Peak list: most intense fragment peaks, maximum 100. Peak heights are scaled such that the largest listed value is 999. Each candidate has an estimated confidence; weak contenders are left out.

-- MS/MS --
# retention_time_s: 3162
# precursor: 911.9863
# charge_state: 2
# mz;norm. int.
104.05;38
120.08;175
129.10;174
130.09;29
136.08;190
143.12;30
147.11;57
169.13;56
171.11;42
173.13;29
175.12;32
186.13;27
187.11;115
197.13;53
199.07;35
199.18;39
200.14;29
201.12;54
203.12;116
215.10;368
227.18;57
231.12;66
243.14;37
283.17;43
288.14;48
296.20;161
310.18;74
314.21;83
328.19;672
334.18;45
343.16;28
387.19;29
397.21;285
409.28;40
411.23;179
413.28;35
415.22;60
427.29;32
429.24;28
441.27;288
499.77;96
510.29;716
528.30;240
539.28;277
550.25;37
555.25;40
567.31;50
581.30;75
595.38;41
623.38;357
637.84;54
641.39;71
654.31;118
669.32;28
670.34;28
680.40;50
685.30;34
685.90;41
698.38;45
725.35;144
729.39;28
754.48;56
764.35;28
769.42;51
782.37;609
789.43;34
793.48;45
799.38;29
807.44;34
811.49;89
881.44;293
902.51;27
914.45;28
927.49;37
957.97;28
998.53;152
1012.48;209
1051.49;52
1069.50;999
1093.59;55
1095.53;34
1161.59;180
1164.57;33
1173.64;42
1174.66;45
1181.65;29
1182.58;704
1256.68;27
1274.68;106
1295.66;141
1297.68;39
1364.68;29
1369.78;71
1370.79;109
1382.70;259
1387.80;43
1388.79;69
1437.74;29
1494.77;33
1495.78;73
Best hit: DVILSIIGMVGADGATYK (0.99)
Calculated mass: 1821.9546 Da
Precursor mass error: +1.9 ppm
Matched intensity: 74%
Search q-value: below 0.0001
Protein: 3-isopropylmalate dehydratase large subunit (leuC, Q6LY44)
Protein positions: 176-193
Taxon: Methanococcus maripaludis
Order not fixed by the main ion series: D1-V2, G14-A15
Peak annotations: 1069.50 [y11], 510.29 [b5-H2O], 1182.58 [y12], 328.19 [b3], 782.37 [y8], 215.10 [b2], 623.38 [b6-H2O], 881.44 [y9], 441.27 [b4], 539.28 [y5], 1382.70 [y14], 528.30 [b5], 1012.48 [y10], 136.08 [imm Y], 411.23 [y3], 129.10 [y1-H2O], 296.20 [internal ILS-H2O], 725.35 [y7], 1295.66 [y13], 654.31 [y6], 203.12 [internal MV-CO], 187.11 [a2], 811.49 [b8], 314.21 [internal ILS], 310.18 [y2], 1495.78 [y15], 641.39 [b6], 231.12 [internal MV], 227.18 [internal IL], 147.11 [y1], 754.48 [b7], 201.12 [internal LS], 1051.49 [y11-H2O], 288.14 [internal GMV], 793.48 [b8-H2O], 171.11 [internal IG], 199.18 [internal IL-CO], 104.05 [imm M], 413.28 [a4], 1164.57 [y12-H2O], 427.29 [internal ILSI], 143.12 [internal IG-CO], 130.09 [y1-NH3], 1364.68 [y14-H2O], 173.13 [internal LS-CO], 764.35 [y8-H2O], 343.16 [internal VGAD]

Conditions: Organisms in this study: Nitratidesulfovibrio vulgaris str. Hildenborough and Methanococcus maripaludis S2. Sample conditions: treatment: monoculture; material: whole cells; medium: CCMA medium, anaerobic, 37 °C; time: stationary phase. Protease used: trypsin. Instrument = Orbitrap Exploris 480; fragmentation = HCD.